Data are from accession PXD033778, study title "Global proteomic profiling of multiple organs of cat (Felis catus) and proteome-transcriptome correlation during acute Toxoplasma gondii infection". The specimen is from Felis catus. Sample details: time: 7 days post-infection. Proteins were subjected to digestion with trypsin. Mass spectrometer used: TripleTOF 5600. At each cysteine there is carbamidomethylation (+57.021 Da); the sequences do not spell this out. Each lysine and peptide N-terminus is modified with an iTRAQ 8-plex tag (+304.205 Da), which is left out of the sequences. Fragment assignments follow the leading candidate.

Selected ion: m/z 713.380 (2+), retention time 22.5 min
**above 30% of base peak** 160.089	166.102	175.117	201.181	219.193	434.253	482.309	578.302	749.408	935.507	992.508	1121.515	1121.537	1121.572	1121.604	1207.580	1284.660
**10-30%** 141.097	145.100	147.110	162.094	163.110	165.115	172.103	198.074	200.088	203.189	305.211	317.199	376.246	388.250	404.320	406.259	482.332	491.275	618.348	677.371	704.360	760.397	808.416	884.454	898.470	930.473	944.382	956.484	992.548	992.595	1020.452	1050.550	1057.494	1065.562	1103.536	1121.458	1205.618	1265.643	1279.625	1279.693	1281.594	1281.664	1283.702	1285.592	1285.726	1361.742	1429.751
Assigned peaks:
y_10 992.508
b_1 434.253
y_1 175.117
b_3 578.302
y_7 749.408
y_9 935.507
b_4 677.371
b_2 491.275
a_1 406.259
y_6 618.348
cleaved tag 305.211
b_5 808.416
b_8 1065.562
Leading candidate: EGSVMGVTVSR
How sure: probable, 90%
Mods: only the fixed ones; Chemical formula: C52[13C]7H104N17[15N]O20S; Share of listed intensity explained: 22%; Bond coverage: 7 of 10; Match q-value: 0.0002; From protein: DMAP1-binding domain-containing protein (DIP2B, A0ABI8AD05); Measured neutral mass: 1424.745 Da; Residues the ladder does not order: G6-T8, V9-S10